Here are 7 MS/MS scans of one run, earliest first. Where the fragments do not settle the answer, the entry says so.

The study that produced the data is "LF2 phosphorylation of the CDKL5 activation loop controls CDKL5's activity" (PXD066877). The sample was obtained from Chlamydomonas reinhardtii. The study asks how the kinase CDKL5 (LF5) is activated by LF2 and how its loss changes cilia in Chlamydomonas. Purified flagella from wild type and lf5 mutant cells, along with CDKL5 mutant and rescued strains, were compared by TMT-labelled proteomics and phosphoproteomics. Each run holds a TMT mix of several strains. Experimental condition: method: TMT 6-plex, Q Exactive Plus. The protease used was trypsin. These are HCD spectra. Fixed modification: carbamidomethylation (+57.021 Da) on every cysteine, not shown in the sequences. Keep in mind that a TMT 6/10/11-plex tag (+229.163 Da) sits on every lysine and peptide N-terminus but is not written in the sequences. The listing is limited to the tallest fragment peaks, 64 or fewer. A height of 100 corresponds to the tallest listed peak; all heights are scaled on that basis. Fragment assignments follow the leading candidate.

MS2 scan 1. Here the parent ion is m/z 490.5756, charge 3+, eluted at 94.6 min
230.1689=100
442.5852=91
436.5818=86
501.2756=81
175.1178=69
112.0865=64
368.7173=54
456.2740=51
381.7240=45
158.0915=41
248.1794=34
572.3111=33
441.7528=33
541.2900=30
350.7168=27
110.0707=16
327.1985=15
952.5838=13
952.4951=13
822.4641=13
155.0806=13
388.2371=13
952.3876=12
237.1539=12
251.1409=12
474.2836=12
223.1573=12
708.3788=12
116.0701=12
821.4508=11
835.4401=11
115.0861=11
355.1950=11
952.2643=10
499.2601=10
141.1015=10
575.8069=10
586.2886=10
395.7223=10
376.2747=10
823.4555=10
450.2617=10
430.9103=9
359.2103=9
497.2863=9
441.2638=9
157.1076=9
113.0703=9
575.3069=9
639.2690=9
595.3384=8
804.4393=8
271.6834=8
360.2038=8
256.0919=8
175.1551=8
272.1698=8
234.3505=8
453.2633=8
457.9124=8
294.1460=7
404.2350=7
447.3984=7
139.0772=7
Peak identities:
m/z 112.09: immonium R-NH3
m/z 157.11: y1-H2O
m/z 158.09: y1-NH3
m/z 175.12: y1
m/z 230.17: whole tag
m/z 237.15: b2 2+
m/z 251.14: y5 2+
m/z 456.27: b2-NH3
m/z 457.91: parent-H3PO4 3+
m/z 501.28: y5
m/z 572.31: y6
Suggested sequence: SRPM(ox)T(ph)APATGR [0.90]
Protein's organism: Chlamydomonas reinhardtii
Observed mass: 1468.705 Da

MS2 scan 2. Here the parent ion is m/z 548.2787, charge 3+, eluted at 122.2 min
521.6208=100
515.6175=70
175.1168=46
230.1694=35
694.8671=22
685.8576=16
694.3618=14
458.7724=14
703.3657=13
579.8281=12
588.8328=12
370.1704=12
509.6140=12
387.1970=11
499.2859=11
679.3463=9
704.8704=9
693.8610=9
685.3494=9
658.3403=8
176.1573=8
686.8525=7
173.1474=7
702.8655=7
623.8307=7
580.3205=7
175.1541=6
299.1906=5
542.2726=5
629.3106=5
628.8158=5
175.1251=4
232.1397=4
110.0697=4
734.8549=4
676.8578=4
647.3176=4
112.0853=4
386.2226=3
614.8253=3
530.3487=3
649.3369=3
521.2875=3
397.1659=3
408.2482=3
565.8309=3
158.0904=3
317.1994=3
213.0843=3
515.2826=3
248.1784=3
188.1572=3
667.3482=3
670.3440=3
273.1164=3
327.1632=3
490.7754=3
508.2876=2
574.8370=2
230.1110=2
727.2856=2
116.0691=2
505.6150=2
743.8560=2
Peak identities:
m/z 112.09: immonium R-NH3
m/z 158.09: y1-NH3
m/z 175.12: y1
m/z 230.17: whole tag
m/z 273.12: y2-NH3
m/z 370.17: y3-NH3
m/z 386.22: b2-H3PO4
m/z 387.20: y3
m/z 397.17: b1
m/z 408.25: y5 2+
m/z 458.77: y6 2+
m/z 515.62: parent-H3PO4 3+
m/z 530.35: internal TAK
m/z 542.27: parent-H2O 3+
m/z 579.83: b8-H3PO4 2+
m/z 580.32: y9 2+
m/z 614.83: y10-H2O 2+
m/z 623.83: y10 2+
m/z 628.82: b8 2+
m/z 629.31: b5-H3PO4
m/z 727.29: b5
m/z 734.85: b10 2+
Suggested sequence: S(ph)SGGETAKPDR [0.50]; or SS(ph)GGETAKPDR [0.45]
Protein's organism: Chlamydomonas reinhardtii
Observed mass: 1641.814 Da

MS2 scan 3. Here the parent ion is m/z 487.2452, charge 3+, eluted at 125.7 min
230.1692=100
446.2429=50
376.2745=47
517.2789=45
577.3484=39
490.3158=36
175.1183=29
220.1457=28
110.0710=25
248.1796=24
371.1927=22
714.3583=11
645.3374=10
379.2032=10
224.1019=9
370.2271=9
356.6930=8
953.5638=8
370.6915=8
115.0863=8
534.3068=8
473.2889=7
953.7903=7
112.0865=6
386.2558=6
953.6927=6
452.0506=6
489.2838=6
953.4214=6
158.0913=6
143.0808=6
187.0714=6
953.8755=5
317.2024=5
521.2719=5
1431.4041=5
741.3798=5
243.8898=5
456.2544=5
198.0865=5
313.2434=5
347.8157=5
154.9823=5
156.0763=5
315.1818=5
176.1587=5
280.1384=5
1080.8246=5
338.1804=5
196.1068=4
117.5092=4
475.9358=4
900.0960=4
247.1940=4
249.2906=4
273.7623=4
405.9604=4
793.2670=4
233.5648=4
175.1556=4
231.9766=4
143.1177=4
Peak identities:
m/z 230.17: whole tag
m/z 317.20: b1
m/z 376.27: y1
m/z 446.24: b2
m/z 473.29: y2-NH3
m/z 489.28: a3
m/z 490.32: y2
m/z 517.28: b3
m/z 577.35: y3
m/z 645.34: b4
m/z 714.36: b5-H3PO4
Suggested sequence: SEAQS(ph)ASNK [0.98]
Protein's organism: Chlamydomonas reinhardtii
Observed mass: 1458.714 Da

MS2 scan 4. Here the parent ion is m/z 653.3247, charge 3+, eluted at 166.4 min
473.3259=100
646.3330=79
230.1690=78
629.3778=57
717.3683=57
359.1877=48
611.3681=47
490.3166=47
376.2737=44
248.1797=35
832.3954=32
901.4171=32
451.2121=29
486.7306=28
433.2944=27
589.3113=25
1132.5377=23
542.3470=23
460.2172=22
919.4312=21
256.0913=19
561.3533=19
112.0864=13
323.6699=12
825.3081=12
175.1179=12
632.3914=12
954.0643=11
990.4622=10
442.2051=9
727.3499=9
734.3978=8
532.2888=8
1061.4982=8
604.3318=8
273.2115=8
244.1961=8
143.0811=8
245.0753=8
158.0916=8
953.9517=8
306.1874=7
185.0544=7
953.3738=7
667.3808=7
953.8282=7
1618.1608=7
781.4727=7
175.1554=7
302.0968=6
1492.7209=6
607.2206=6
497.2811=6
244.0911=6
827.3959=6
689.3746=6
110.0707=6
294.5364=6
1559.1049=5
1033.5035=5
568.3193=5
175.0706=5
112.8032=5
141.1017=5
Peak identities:
m/z 143.08: internal AA
m/z 230.17: whole tag
m/z 244.09: internal GAD
m/z 376.27: y1
m/z 473.33: y2
m/z 532.29: b4
m/z 542.35: y3-H3PO4
m/z 589.31: b5
m/z 629.38: y4-H3PO4
m/z 646.33: b6
m/z 689.37: a7
m/z 717.37: b7
m/z 727.35: y4
m/z 832.40: b8
m/z 901.42: b9-H2O
m/z 919.43: b9
m/z 990.46: b10
m/z 1033.50: a11
m/z 1061.50: b11
m/z 1132.54: b12
Suggested sequence: STGGGGADSAAAVSS(ph)PK [0.95]
Protein's organism: Chlamydomonas reinhardtii
Observed mass: 1956.952 Da

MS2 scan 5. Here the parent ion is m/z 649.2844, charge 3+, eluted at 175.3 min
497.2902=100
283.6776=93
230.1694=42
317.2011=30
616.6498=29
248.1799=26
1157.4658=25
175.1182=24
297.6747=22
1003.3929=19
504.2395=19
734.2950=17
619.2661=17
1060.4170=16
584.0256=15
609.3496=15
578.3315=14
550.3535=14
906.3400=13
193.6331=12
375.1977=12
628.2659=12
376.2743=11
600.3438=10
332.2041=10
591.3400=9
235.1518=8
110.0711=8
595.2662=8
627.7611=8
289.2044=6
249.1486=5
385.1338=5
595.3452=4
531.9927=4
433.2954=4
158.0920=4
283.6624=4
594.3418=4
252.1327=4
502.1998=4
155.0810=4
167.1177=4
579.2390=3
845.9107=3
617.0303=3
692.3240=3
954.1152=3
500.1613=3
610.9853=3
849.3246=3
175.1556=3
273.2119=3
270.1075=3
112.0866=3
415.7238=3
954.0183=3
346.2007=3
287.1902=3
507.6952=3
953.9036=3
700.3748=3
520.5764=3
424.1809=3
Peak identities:
m/z 112.09: immonium R-NH3
m/z 155.08: internal PG
m/z 158.09: y1-NH3
m/z 175.12: y1
m/z 230.17: whole tag
m/z 252.13: internal PPG
m/z 270.11: internal PGD
m/z 289.20: a1
m/z 317.20: b1
m/z 375.20: y3
m/z 385.13: internal PGDD
m/z 424.18: internal PGPGD
m/z 497.29: b3-H3PO4
m/z 500.16: internal PGDDD
m/z 502.20: y9 2+
m/z 504.24: y4
m/z 579.24: y11 2+
m/z 594.34: b4-H3PO4
m/z 595.27: b3
m/z 619.27: y5
m/z 627.76: y12 2+
m/z 628.27: y12 2+ isotope
m/z 692.32: b4
m/z 734.30: y6
m/z 849.32: y7
m/z 906.34: y8
m/z 1003.39: y9
m/z 1060.42: y10
m/z 1157.47: y11
Suggested sequence: SPT(ph)PPPGPGDDDEAER [0.95]
Protein's organism: Chlamydomonas reinhardtii
Observed mass: 1944.831 Da

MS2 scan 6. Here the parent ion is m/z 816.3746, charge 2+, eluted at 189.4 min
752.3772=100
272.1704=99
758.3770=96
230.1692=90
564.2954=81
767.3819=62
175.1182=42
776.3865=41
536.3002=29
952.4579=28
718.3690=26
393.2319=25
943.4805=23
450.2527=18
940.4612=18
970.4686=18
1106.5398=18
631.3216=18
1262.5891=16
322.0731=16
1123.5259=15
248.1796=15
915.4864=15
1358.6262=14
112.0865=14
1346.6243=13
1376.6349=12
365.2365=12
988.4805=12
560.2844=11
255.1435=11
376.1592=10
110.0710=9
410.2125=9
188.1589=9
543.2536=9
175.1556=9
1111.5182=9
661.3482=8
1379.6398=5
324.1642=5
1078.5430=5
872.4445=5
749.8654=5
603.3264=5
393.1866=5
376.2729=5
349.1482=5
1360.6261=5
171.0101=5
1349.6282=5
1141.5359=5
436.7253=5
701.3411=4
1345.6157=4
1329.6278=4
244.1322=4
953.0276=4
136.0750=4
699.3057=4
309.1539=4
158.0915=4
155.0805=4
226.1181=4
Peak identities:
m/z 112.09: immonium R-NH3
m/z 136.08: immonium Y
m/z 155.08: internal PG
m/z 158.09: y1-NH3
m/z 175.12: y1
m/z 226.12: internal PGA
m/z 230.17: whole tag
m/z 255.14: y2-NH3
m/z 272.17: y2
m/z 309.15: internal PGPG
m/z 365.24: a1
m/z 393.23: b1
m/z 450.25: b2
m/z 536.30: a3
m/z 543.25: internal PGPGAY
m/z 564.30: b3
m/z 661.35: b4
m/z 701.34: b5-NH3
m/z 718.37: b5
m/z 767.38: parent-H3PO4 2+
m/z 872.44: b7
m/z 915.49: a8
m/z 943.48: b8
m/z 970.47: y10-H3PO4
m/z 1078.54: a9
m/z 1106.54: b9
m/z 1141.54: y12-H3PO4
m/z 1262.59: b11-H3PO4
Suggested sequence: YGNPGPGAYSS(ph)PR [0.95]
Protein's organism: Chlamydomonas reinhardtii
Observed mass: 1630.735 Da

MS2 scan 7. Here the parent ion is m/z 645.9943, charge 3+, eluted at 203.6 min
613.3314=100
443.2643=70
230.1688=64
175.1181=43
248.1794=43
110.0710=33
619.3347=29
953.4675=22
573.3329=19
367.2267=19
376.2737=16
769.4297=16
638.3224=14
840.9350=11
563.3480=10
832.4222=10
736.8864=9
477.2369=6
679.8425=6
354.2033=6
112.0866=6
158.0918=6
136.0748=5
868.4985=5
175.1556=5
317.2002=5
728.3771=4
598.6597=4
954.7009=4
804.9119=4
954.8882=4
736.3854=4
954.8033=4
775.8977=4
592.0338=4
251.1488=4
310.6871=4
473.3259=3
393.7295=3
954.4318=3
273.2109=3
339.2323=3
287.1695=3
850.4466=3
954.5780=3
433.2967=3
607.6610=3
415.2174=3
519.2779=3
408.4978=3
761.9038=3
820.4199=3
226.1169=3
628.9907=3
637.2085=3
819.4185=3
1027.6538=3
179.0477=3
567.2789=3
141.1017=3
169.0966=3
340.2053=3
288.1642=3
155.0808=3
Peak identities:
m/z 110.07: immonium H
m/z 112.09: immonium R-NH3
m/z 158.09: y1-NH3
m/z 175.12: y1
m/z 230.17: whole tag
m/z 287.17: y5 2+
m/z 310.69: b4-H3PO4 2+
m/z 339.23: a1
m/z 354.20: b5-H3PO4 2+
m/z 367.23: b1
m/z 393.73: y7 2+
m/z 443.26: y8 2+
m/z 477.24: b7-H3PO4 2+
m/z 563.35: b3-H3PO4
m/z 573.33: y5
m/z 613.33: parent-H3PO4 3+
m/z 638.32: y12 2+
m/z 679.84: y13-H3PO4 2+
m/z 736.39: y14-H3PO4 2+
m/z 769.43: y7-NH3
m/z 775.90: b13-H3PO4 2+
m/z 868.50: y8-NH3
m/z 953.47: b7-H3PO4
Suggested sequence: HLT(ph)GSMDVGRPSTLR [0.98]
Protein's organism: Chlamydomonas reinhardtii
Observed mass: 1934.961 Da